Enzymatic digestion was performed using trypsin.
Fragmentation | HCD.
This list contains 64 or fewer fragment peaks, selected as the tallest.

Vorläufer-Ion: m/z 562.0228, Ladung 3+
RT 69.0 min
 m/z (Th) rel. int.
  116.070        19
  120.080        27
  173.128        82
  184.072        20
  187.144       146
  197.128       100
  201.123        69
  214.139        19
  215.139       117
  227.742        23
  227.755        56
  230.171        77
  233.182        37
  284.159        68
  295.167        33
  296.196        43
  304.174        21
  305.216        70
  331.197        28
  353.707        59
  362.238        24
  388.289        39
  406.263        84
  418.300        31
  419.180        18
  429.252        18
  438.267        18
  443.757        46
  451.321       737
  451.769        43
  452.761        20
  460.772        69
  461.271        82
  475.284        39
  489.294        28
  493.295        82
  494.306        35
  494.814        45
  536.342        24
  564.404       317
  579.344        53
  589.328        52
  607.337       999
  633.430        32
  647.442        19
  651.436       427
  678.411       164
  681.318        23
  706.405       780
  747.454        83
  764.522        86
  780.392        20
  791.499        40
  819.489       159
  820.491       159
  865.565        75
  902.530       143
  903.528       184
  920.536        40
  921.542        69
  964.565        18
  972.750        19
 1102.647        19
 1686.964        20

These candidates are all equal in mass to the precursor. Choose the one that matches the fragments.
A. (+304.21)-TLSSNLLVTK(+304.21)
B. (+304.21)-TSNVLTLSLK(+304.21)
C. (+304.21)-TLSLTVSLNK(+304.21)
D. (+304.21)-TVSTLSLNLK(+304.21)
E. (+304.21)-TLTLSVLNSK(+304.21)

B

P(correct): 99%
Peak assignments: 607.337 b3, 706.405 b4, 451.321 y1, 651.436 y3, 564.404 y2, 678.411 a4, 820.491 b5 M+1, 819.489 b5, 187.144 int(LT-CO), 902.530 b6-H2O, 215.139 int(LT), 197.128 int(LT-H2O), 764.522 y4, 406.263 b1, 173.128 int(LS-CO), 493.295 b2, 865.565 y5, 305.216 cleaved tag, 201.123 int(LS), 579.344 a3, 589.328 b3-H2O, 920.536 b6, 791.499 a5, 475.284 b2-H2O, 633.430 y3-H2O, 1102.647 b8-H2O